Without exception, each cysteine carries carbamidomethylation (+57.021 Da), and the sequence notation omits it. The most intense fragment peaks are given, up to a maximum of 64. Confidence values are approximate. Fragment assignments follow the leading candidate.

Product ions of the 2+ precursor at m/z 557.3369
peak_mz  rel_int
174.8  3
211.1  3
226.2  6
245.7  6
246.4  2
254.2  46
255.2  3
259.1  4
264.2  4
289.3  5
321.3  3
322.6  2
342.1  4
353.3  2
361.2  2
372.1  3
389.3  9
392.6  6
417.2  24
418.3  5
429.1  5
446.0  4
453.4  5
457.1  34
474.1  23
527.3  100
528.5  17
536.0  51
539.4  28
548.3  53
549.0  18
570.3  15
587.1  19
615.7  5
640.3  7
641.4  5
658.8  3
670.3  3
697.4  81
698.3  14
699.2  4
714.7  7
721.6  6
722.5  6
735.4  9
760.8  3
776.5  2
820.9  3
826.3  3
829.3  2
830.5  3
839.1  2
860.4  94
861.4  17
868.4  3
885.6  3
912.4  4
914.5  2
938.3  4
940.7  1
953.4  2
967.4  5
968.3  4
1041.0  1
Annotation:
* 226.2 = a2
* 254.2 = b2
* 264.2 = y5^2
* 342.1 = y3-NH3
* 389.3 = a3
* 417.2 = b3
* 418.3 = b3 isotope
* 457.1 = b4-NH3
* 474.1 = b4
* 527.3 = y5
* 528.5 = y5 isotope
* 548.3 = p-H2O^2
* 549.0 = p-NH3^2
* 570.3 = b5-NH3
* 587.1 = b5
* 640.3 = y6
* 697.4 = y7
* 698.3 = y7 isotope
* 860.4 = y8
* 861.4 = y8 isotope
* 868.4 = b8
* 967.4 = b9
* 968.3 = b9 isotope
Suggested sequence: [Delta:H(2)C(2)]-LNYGIPAIVK
Chance of being right: 85%
Modified residues: an acetaldehyde adduct on the N-terminus
Error: -0.1 ppm
Share of listed intensity explained: 73%
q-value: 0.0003
Protein match: Junction plakoglobin (JUP, P14923)
Taxon: Homo sapiens

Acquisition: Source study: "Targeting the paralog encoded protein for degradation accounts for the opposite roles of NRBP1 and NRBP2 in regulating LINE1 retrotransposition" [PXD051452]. The sample under study is from Homo sapiens. CHAPS lysis, anti-NRBP1/2 or IgG immunoprecipitation on Protein G Dynabeads, 4–12% Bis-Tris gel, in-gel trypsin digestion; nanoLC C18 on LTQ Orbitrap XL (TOP5) or Orbitrap Elite (TOP25), data-dependent acquisition. Conditions of this sample: strain: MCF-7; material: cells; extract: immunoprecipitate, in-gel trypsin digest. For digestion, trypsin was used. Fragment m/z values are accurate only to about 0.5.